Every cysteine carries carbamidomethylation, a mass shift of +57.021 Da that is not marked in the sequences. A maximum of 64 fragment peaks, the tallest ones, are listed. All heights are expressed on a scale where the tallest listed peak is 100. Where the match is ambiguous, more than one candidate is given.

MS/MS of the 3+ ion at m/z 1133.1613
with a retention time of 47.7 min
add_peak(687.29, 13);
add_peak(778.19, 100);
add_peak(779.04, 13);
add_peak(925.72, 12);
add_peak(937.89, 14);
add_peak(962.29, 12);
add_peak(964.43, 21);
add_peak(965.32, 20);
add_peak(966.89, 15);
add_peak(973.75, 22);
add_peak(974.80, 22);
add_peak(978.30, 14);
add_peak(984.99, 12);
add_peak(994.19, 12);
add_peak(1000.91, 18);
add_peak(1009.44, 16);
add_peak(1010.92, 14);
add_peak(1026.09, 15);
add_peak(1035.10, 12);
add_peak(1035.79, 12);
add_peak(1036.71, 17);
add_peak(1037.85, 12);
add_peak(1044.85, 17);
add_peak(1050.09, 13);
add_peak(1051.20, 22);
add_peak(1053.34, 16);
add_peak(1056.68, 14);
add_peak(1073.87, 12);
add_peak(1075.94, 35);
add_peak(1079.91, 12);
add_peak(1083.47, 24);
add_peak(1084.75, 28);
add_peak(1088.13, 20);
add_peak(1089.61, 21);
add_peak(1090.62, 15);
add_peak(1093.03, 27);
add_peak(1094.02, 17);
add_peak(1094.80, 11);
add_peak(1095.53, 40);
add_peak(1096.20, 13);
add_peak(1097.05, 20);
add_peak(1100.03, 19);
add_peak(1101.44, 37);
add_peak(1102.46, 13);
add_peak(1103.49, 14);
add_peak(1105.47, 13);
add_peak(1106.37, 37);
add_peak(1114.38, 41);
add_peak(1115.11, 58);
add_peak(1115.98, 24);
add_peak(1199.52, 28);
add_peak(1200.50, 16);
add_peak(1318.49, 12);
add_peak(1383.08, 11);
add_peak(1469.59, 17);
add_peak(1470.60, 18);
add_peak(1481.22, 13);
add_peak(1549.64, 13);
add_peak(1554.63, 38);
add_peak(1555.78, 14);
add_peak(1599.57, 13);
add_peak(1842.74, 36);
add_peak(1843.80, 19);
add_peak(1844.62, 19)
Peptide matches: {"ASDPDEAGGPEGSEAVQ[Deamidated]SGTPEEPEPELEAEASK": "uncertain, 50%", "ASDPDEAGGPEGSEAVQSGTPEEPEPELEAEASK selected as M+1": "outside chance, 25%"}
A deamidated peptide is hard to tell from a heavier isotope of the unmodified one.
Interpreted peaks (top candidate):
add_peak(687.29, 13) ?;
add_peak(778.19, 100) y14^2;
add_peak(779.04, 13) ?;
add_peak(925.72, 12) ?;
add_peak(937.89, 14) ?;
add_peak(962.29, 12) ?;
add_peak(964.43, 21) ?;
add_peak(965.32, 20) ?;
add_peak(966.89, 15) ?;
add_peak(973.75, 22) y9;
add_peak(974.80, 22) ?;
add_peak(978.30, 14) ?;
add_peak(984.99, 12) ?;
add_peak(994.19, 12) ?;
add_peak(1000.91, 18) ?;
add_peak(1009.44, 16) ?;
add_peak(1010.92, 14) ?;
add_peak(1026.09, 15) ?;
add_peak(1035.10, 12) ?;
add_peak(1035.79, 12) b22^2;
add_peak(1036.71, 17) ?;
add_peak(1037.85, 12) ?;
add_peak(1044.85, 17) ?;
add_peak(1050.09, 13) y20^2;
add_peak(1051.20, 22) ?;
add_peak(1053.34, 16) ?;
add_peak(1056.68, 14) ?;
add_peak(1073.87, 12) ?;
add_peak(1075.94, 35) ?;
add_peak(1079.91, 12) ?;
add_peak(1083.47, 24) b12;
add_peak(1084.75, 28) ?;
add_peak(1088.13, 20) ?;
add_peak(1089.61, 21) ?;
add_peak(1090.62, 15) ?;
add_peak(1093.03, 27) ?;
add_peak(1094.02, 17) ?;
add_peak(1094.80, 11) ?;
add_peak(1095.53, 40) ?;
add_peak(1096.20, 13) ?;
add_peak(1097.05, 20) ?;
add_peak(1100.03, 19) b23^2;
add_peak(1101.44, 37) ?;
add_peak(1102.46, 13) ?;
add_peak(1103.49, 14) ?;
add_peak(1105.47, 13) ?;
add_peak(1106.37, 37) ?;
add_peak(1114.38, 41) y21^2;
add_peak(1115.11, 58) ?;
add_peak(1115.98, 24) ?;
add_peak(1199.52, 28) y11;
add_peak(1200.50, 16) y11 13C;
add_peak(1318.49, 12) ?;
add_peak(1383.08, 11) b28^2 or y28-H2O^2;
add_peak(1469.59, 17) b16;
add_peak(1470.60, 18) b16 13C;
add_peak(1481.22, 13) ?;
add_peak(1549.64, 13) ?;
add_peak(1554.63, 38) y14;
add_peak(1555.78, 14) y14 13C;
add_peak(1599.57, 13) ?;
add_peak(1842.74, 36) ?;
add_peak(1843.80, 19) ?;
add_peak(1844.62, 19) ?

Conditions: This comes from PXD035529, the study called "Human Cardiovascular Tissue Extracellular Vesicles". Sample details: organism: Homo sapiens; material: aortic valve tissue extracellular vesicles. The protein sample was treated with trypsin for digestion. Acquired on Orbitrap Fusion Lumos with CID. MS2 resolution: low (0.5 m/z tolerance).